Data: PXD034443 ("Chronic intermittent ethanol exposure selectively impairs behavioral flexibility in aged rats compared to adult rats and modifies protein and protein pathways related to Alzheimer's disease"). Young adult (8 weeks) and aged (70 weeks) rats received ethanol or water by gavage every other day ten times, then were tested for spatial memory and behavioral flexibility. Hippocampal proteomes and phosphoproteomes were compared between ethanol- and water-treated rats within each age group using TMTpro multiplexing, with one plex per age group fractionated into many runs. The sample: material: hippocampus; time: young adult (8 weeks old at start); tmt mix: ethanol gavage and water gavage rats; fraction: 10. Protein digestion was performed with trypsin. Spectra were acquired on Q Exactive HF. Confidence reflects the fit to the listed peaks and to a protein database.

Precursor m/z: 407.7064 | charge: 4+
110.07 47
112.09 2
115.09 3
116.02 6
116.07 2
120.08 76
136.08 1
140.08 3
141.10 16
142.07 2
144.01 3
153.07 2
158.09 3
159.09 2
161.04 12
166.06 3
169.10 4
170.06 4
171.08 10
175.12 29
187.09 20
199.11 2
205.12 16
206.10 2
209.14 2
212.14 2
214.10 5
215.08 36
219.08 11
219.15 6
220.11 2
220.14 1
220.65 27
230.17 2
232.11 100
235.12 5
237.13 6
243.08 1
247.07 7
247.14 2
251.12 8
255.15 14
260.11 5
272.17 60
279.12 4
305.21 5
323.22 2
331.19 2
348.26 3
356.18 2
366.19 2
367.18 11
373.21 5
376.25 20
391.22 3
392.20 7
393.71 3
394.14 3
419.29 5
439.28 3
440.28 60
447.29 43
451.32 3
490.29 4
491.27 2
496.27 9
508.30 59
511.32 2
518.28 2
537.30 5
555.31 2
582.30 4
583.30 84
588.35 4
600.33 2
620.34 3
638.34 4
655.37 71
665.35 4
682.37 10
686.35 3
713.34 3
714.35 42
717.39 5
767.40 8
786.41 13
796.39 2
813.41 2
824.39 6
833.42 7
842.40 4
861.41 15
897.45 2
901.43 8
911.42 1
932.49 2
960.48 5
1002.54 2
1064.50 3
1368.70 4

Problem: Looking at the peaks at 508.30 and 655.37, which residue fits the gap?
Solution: Between the peaks lies a gap of 147.07, matching phenylalanine (F), for which the residue mass is 147.07.

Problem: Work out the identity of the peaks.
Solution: 175.12 [y1] | 272.17 [y2] | 205.12 [y3++] | 508.30 [y4] | 655.37 [y5] | 786.41 [y6] | 393.71 [y6++] | 901.43 [y7] | 1064.50 [y8] | 842.40 [b4] | 158.09 [y1-NH3] | 255.15 [y2-NH3] | 391.22 [y3-H2O] | 392.20 [y3-NH3] | 491.27 [y4-NH3] | 638.34 [y5-NH3] | 824.39 [b4-H2O] | 394.14 [internal DMF] | 110.07 [imm. H] | 112.09 [imm. R-NH3] | 120.08 [imm. F] | 136.08 [imm. Y] | 305.21 [cleaved tag]

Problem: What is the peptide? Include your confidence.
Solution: {"(+304.21)-C(+57.02)VYDMFVHPR": 0.99}

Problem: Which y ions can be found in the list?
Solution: y1, y2, y3, y4, y5, y6, y7 and y8.

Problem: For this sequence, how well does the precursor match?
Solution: The computed m/z is 407.7066; the error is therefore -0.4 ppm.

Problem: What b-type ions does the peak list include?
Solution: b4.

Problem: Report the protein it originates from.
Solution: Histone-lysine N-methyltransferase SETD7 (Setd7, A0A8I6A0F7), residues 304 to 313.